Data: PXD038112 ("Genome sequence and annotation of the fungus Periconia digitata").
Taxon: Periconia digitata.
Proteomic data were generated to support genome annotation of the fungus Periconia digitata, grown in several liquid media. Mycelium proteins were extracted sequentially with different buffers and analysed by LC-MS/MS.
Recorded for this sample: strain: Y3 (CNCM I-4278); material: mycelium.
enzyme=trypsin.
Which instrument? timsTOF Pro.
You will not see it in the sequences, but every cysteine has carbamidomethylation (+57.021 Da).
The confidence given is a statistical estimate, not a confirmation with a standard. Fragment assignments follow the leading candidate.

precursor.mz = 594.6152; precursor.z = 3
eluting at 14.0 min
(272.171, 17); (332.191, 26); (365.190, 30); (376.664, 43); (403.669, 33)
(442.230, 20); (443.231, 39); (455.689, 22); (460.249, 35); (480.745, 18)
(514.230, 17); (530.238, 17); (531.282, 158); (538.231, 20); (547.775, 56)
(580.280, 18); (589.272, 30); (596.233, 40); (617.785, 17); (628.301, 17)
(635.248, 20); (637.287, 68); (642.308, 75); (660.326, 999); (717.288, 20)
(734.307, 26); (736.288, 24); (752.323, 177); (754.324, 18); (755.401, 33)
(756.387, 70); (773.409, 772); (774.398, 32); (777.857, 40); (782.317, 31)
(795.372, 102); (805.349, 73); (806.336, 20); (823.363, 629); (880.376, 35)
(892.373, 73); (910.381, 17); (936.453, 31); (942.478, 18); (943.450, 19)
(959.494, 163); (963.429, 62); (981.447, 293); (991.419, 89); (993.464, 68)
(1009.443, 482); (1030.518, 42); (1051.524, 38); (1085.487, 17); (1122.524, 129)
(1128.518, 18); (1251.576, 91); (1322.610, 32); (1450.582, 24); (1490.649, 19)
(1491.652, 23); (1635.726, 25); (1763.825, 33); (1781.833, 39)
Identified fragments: {"332.19": "y3", "365.19": "b3", "376.66": "b7(2+)", "403.67": "b8-17(2+)", "443.23": "y4-17", "460.25": "y4", "531.28": "y5", "580.28": "b5", "617.79": "b11-17(2+)", "642.31": "y6-18", "660.33": "y6", "734.31": "b7-18", "752.32": "b7", "755.40": "y7-18", "756.39": "y7-17", "773.41": "y7", "777.86": "y14(2+)", "795.37": "a8", "805.35": "b8-18", "806.34": "b8-17", "823.36": "b8", "942.48": "y8-17", "959.49": "y8", "981.45": "a9", "991.42": "b9-18", "1009.44": "b9", "1030.52": "y9", "1122.52": "b10", "1128.52": "y10-17", "1251.58": "b11", "1322.61": "b12", "1490.65": "b14-17", "1491.65": "b14-17 isotope", "1635.73": "b15", "1781.83": "prec"}
Leading candidate: VQHTNGDAWLEAQGQK 99%
Modifications: none
Elemental formula: C76H116N24O26
Calculated mass: 1780.8493 Da
Precursor error: -14.3 ppm
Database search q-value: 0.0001
Protein match: Iron-sulfur cluster biogenesis chaperone, mitochondrial (PDIGIT_LOCUS10318, A0A9W4UK86)
Species: Periconia digitata
Peptide ends: one end was not made by the enzyme